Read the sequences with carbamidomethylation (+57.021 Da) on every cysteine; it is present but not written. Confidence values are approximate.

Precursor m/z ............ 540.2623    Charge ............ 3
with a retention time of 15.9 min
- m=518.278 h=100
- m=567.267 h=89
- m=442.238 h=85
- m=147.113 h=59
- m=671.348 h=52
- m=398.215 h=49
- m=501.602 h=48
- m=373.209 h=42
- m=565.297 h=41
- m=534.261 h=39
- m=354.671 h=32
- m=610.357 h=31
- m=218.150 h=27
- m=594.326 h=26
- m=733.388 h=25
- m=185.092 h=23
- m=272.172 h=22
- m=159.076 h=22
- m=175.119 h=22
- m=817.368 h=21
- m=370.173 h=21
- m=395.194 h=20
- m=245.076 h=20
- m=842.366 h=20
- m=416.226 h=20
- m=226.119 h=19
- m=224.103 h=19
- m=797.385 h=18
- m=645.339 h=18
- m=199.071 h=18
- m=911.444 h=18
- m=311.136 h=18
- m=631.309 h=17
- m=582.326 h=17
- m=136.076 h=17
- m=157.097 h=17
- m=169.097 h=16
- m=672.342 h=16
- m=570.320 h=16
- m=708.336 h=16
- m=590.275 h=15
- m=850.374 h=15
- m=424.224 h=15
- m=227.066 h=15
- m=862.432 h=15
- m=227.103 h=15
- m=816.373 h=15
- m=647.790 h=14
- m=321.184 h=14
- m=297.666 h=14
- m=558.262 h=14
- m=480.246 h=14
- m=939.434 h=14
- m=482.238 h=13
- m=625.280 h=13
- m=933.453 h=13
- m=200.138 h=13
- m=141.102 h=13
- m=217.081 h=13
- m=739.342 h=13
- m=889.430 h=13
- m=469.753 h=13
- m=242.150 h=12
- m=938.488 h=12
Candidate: EDIKPPAEAKS(ph)PEK
Reliability: near certain, 99%
Calculated mass: 1617.7651 Da | Error: -0.0 ppm | Intensity explained: 53% | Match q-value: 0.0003 | From protein: Neurofilament heavy polypeptide (Nefh, P19246) | Neutral mass: 1617.765 Da
Fragment annotation:
int PA-CO: 141.102
y1: 147.113
int PA: 169.097
int AK: 200.138
a2: 217.081
b2-H2O: 227.066
int PE: 227.103
b2: 245.076
y6-H3PO4++: 321.184
y6++: 370.173
y3: 373.209
int PPAE: 395.194
y4-H3PO4: 442.238
y9-H3PO4++: 469.753
y10-H3PO4++: 518.278
precursor-H2O+++: 534.261
y10-H2O++: 558.262
b5-H2O: 565.297
y10++: 567.267
y5-H3PO4: 570.320
y11-H3PO4++: 582.326
int PPAEAK: 594.326
y11++: 631.309
b7-H2O: 733.388
y6: 739.342
y7-H2O: 850.374
b8-H2O: 862.432
b9-H2O: 933.453
y9-H3PO4: 938.488
y8: 939.434

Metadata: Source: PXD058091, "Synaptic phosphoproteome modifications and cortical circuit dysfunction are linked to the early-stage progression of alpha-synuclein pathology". Origin (species): Mus musculus. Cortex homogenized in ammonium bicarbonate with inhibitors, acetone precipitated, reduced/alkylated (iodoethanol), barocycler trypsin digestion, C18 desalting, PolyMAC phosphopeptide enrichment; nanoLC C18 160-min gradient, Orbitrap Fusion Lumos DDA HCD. The sample: strain: C57; material: sensorimotor cortex homogenate; treatment: alpha-synuclein preformed fibrils; time: 3 months post-injection; extract: phosphopeptide enrichment (PolyMAC). Enzymatic digestion was performed using trypsin. MS2 spectra: HCD, acquired on Orbitrap Fusion Lumos.